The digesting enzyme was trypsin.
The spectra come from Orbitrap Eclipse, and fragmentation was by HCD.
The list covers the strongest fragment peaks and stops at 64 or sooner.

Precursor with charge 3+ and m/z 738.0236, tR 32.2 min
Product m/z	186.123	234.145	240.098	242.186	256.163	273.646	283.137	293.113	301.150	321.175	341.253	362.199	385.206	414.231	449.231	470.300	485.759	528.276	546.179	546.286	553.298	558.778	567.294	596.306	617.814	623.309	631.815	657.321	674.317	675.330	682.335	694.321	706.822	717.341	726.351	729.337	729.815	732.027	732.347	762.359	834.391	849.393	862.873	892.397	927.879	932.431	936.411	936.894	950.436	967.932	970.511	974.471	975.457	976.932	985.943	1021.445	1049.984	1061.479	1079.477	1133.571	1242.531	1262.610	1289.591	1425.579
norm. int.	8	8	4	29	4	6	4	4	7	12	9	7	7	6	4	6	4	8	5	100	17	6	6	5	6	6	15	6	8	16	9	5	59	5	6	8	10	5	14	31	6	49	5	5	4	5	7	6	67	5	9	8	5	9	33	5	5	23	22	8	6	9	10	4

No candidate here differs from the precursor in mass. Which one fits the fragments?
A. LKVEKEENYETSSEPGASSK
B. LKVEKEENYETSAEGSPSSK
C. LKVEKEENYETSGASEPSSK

The answer is A. b and y ions matched: 24 for A, 20 for B and 20 for C.

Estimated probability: 99%
Annotated peaks:
m/z 546.286: y6+
m/z 950.436: y10+
m/z 849.393: y9+
m/z 985.943: y18++
m/z 762.359: y8+
m/z 242.186: b2+
m/z 1061.479: y11-H2O+
m/z 1079.477: y11+
m/z 675.330: y7+
m/z 631.815: b10++
m/z 732.347: parent-NH3+++
m/z 321.175: y3+
m/z 970.511: b8+
m/z 976.932: y18-H2O++
m/z 682.335: b11++
m/z 1262.610: b10+
m/z 341.253: b3+
m/z 1133.571: b9+
m/z 528.276: y6-H2O+
m/z 234.145: y2+
m/z 936.411: y17++
m/z 470.300: b4+
m/z 657.321: y7-H2O+
m/z 1242.531: y12+
m/z 273.646: y6++
m/z 567.294: b9++
m/z 623.309: b10-NH3++
m/z 558.778: b9-NH3++
m/z 732.027: parent-H2O+++
m/z 932.431: y10-H2O+
m/z 862.873: y16-H2O++
m/z 1049.984: y19++
m/z 717.341: b12-NH3++
m/z 485.759: b8++
m/z 927.879: y17-NH3++
m/z 449.231: y5+
m/z 293.113: int. YE